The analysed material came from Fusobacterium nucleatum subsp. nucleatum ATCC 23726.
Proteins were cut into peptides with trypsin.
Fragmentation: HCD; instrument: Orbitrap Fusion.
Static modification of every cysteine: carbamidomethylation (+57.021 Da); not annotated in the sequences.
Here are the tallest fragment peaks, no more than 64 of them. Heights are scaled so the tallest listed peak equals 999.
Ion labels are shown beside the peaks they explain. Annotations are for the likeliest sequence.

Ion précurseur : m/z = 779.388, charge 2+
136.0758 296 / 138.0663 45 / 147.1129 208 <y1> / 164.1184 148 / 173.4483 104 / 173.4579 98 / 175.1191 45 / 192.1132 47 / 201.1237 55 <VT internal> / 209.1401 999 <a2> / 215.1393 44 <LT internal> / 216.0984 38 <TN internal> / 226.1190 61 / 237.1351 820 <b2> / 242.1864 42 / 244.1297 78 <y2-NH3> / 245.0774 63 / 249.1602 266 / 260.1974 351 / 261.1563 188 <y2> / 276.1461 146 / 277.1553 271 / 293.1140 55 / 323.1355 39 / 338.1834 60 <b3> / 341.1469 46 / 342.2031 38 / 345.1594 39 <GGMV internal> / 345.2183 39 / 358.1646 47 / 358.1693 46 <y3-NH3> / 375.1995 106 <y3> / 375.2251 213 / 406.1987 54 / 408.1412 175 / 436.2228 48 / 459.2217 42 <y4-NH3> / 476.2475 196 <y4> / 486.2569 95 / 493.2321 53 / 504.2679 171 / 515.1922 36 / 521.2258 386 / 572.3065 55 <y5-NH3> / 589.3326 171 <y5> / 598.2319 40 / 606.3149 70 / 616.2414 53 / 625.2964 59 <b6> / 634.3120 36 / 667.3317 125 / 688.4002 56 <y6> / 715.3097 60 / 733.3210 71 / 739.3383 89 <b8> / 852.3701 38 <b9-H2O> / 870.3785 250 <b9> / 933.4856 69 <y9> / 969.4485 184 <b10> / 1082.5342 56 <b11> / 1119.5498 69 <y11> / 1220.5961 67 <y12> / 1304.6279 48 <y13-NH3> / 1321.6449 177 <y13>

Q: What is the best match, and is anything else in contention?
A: {"HVTTGEGGMVLTNNK": "99%"}

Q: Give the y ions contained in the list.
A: y1, y2, y3, y4, y5, y6, y9, y11, y12 and y13.